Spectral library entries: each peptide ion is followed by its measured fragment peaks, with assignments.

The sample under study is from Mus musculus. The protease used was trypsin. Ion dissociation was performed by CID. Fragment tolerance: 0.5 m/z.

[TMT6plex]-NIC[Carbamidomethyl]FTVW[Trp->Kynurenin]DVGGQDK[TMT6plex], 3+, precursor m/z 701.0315
mz: 376.15, int: 28 y1
mz: 405.10, int: 5
mz: 416.85, int: 18 y6^2
mz: 457.22, int: 8 b2
mz: 462.03, int: 8
mz: 473.47, int: 17
mz: 474.24, int: 23 y7^2
mz: 482.80, int: 11 b6^2
mz: 491.11, int: 47 y2
mz: 492.11, int: 13 y2 isotope
mz: 569.58, int: 12 y8^2
mz: 605.82, int: 5
mz: 606.72, int: 5
mz: 617.10, int: 9 b3
mz: 618.02, int: 5 b3 isotope
mz: 619.09, int: 15 y3
mz: 620.09, int: 5 y3 isotope
mz: 626.21, int: 8 b8-H2O^2
mz: 635.37, int: 52 b8^2
mz: 640.56, int: 5
mz: 641.29, int: 6
mz: 643.55, int: 5
mz: 646.96, int: 8
mz: 659.36, int: 7
mz: 660.34, int: 6
mz: 662.02, int: 7
mz: 663.11, int: 6
mz: 663.92, int: 5
mz: 666.29, int: 72
mz: 667.00, int: 6
mz: 670.71, int: 15
mz: 675.09, int: 45
mz: 676.17, int: 40
mz: 677.20, int: 7
mz: 679.07, int: 5
mz: 679.91, int: 28
mz: 683.33, int: 25
mz: 684.01, int: 11
mz: 684.97, int: 100 b9^2
mz: 686.31, int: 8
mz: 689.09, int: 24
mz: 690.96, int: 6
mz: 691.91, int: 10
mz: 694.98, int: 21 precursor-H2O^3
mz: 713.50, int: 10 b10^2
mz: 733.11, int: 72 y5
mz: 734.16, int: 24 y5 isotope
mz: 741.74, int: 5 b11^2
mz: 756.90, int: 5
mz: 764.22, int: 18 b4
mz: 765.22, int: 5 b4 isotope
mz: 782.18, int: 5
mz: 797.58, int: 17
mz: 806.23, int: 27 b12^2
mz: 832.09, int: 6 y6
mz: 854.76, int: 6
mz: 863.11, int: 11 b13^2
mz: 863.74, int: 9
mz: 865.01, int: 12
mz: 947.32, int: 11 y7
mz: 964.28, int: 35 b6
mz: 965.28, int: 23 b6 isotope
mz: 1154.46, int: 5 b7
mz: 1269.23, int: 5 b8
P(correct): 0.90

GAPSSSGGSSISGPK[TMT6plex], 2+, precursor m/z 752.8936
mz: 376.41, int: 2
mz: 469.27, int: 1 b6-H2O
mz: 473.41, int: 11 y2
mz: 487.28, int: 1 b6
mz: 530.43, int: 19 y3
mz: 531.29, int: 2 y3 isotope
mz: 544.24, int: 1 b7
mz: 596.93, int: 2 y11^2
mz: 601.36, int: 1
mz: 617.40, int: 34 y4
mz: 618.48, int: 2 y4 isotope
mz: 652.40, int: 2
mz: 670.66, int: 6
mz: 679.90, int: 7 y13-H2O^2
mz: 688.93, int: 100 y13^2
mz: 724.42, int: 1
mz: 725.87, int: 2
mz: 730.44, int: 7 y5
mz: 734.92, int: 10
mz: 743.94, int: 12 precursor-H2O^2
mz: 757.25, int: 1
mz: 760.28, int: 1
mz: 775.33, int: 2 b10
mz: 817.44, int: 9 y6
mz: 852.29, int: 5
mz: 870.44, int: 8 b11-H2O
mz: 888.48, int: 10 b11
mz: 904.54, int: 5 y7
mz: 939.39, int: 2
mz: 957.35, int: 4 b12-H2O
mz: 961.59, int: 5 y8
mz: 975.56, int: 10 b12
mz: 996.53, int: 1
mz: 1014.43, int: 2 b13-H2O
mz: 1018.62, int: 9 y9
mz: 1032.53, int: 5 b13
mz: 1105.68, int: 6 y10
mz: 1192.60, int: 2
mz: 1279.81, int: 1
P(correct): 0.99

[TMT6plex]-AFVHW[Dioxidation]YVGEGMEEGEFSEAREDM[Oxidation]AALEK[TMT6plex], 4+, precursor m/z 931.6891
mz: 376.22, int: 13 y1
mz: 437.77, int: 7
mz: 451.80, int: 39 b5^2
mz: 505.26, int: 20 y2
mz: 519.35, int: 17 a3
mz: 533.34, int: 51 b6^2
mz: 547.29, int: 14 b3
mz: 568.82, int: 16
mz: 582.86, int: 46 b7^2
mz: 611.40, int: 17 b8^2
mz: 618.26, int: 22 y3
mz: 654.26, int: 6 y9^2
mz: 675.89, int: 43 b9^2
mz: 684.14, int: 10
mz: 689.65, int: 23
mz: 704.36, int: 43 b10^2
mz: 769.95, int: 21 b11^2
mz: 797.72, int: 17
mz: 798.44, int: 6
mz: 825.19, int: 6
mz: 834.52, int: 36 b12^2
mz: 871.35, int: 24 y13^2
mz: 878.95, int: 13
mz: 895.07, int: 7
mz: 896.35, int: 9
mz: 897.10, int: 10
mz: 898.94, int: 56 b13^2
mz: 900.29, int: 8
mz: 902.14, int: 6
mz: 905.20, int: 17
mz: 907.43, int: 10 y6
mz: 911.11, int: 24
mz: 915.78, int: 67
mz: 922.77, int: 11
mz: 964.57, int: 56 y15^2
mz: 988.59, int: 7
mz: 989.38, int: 8
mz: 991.89, int: 23 b15^2
mz: 1012.53, int: 29 b24^3
mz: 1014.64, int: 6
mz: 1028.95, int: 35 y16^2
mz: 1030.07, int: 6
mz: 1036.26, int: 77 b25^3
mz: 1065.12, int: 10
mz: 1065.77, int: 12 b16^2
mz: 1073.66, int: 26
mz: 1074.32, int: 15
mz: 1084.78, int: 6
mz: 1093.23, int: 22
mz: 1093.96, int: 23 y17^2
mz: 1117.03, int: 39 b27^3
mz: 1155.50, int: 8
mz: 1159.02, int: 17 y18^2
mz: 1164.36, int: 10 b7 or b18-H2O^2
mz: 1173.27, int: 8
mz: 1187.49, int: 54 y19^2
mz: 1188.49, int: 11
mz: 1248.50, int: 8
mz: 1252.12, int: 12 y20^2
mz: 1271.46, int: 7 y21-H2O^2
mz: 1280.79, int: 100 y21^2
mz: 1329.79, int: 14
mz: 1330.55, int: 13
mz: 1411.78, int: 10 y23^2
P(correct): 0.90